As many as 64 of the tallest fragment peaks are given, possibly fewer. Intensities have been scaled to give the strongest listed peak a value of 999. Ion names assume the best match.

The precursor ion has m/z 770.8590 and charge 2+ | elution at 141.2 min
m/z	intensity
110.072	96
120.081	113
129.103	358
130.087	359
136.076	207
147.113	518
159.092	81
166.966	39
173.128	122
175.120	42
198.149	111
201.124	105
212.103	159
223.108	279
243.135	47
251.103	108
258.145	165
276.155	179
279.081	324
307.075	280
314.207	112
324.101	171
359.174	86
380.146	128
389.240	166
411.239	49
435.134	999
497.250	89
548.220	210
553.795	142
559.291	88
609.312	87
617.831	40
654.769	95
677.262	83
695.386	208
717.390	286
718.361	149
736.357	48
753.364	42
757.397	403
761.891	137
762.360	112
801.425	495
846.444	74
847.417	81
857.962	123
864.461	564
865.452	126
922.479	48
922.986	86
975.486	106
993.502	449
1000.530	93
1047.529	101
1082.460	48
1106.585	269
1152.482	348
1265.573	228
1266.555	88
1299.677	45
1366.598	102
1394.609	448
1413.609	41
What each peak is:
147.113: y1+ +K
276.155: y2+ +E
389.240: y3+ +L
717.390: y6+ +GRD
864.461: y7+ +F
993.502: y8+ +E
497.250: y8++
1106.585: y9+ +L
553.795: y9++
617.831: y10++ +Q
307.075: b2+ +C(+39.99)Y
435.134: b3+ +Q
548.220: b4+ +L
677.262: b5+ +E
1152.482: b9+
1265.573: b10+ +L
1394.609: b11+ +E
129.103: y1-H2O+
130.087: y1-NH3+
258.145: y2-H2O+
846.444: y7-H2O+
975.486: y8-H2O+
609.312: y10-NH3++
279.081: a2+
243.135: int. LE
120.081: Imm-F
136.076: Imm-Y
Leading candidate: C(+39.99)YQLEFGRDLEK, probability 0.75
Neutral mass: 1539.703 Da

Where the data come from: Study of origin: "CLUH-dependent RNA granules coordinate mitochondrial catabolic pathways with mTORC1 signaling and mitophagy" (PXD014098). The sample originates from Mus musculus. Sample conditions: material: primary hepatocytes; genotype: liver-specific Cluh knockout. The proteins were cleaved with trypsin. Fragment spectra were generated by HCD and measured on Q Exactive.